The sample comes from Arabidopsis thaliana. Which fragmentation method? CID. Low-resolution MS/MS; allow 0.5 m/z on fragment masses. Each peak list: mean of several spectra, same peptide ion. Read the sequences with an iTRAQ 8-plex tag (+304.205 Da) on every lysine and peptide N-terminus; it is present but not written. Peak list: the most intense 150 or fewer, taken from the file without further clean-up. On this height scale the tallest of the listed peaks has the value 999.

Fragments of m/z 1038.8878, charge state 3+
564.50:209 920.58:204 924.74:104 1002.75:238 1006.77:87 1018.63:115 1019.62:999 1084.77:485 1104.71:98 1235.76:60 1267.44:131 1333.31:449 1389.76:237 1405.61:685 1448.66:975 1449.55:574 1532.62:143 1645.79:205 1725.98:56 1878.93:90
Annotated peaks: {"564.50": "y(2)+", "1104.71": "y(7)+", "1235.76": "y(8)+", "1725.98": "y(12)+", "1019.62": "b(8)+", "1389.76": "b(12)+", "1267.44": "b(22)-H2O++", "920.58": "y(5)+ or b(7)+"}
Best hit: GTGIVTSVPSDAPDDYMALQDLIK
Probability: 90%
Chemical formula: C123[13C]14H224N32[15N]2O45S
Protein: Leucine--tRNA ligase, cytoplasmic (At1g09620, F4I116)
Position in protein: 389-412
Protein's organism: Arabidopsis thaliana
Order taken from the database: G1-V8, P9-A12, P13-Y16, A18-L22, I23-K24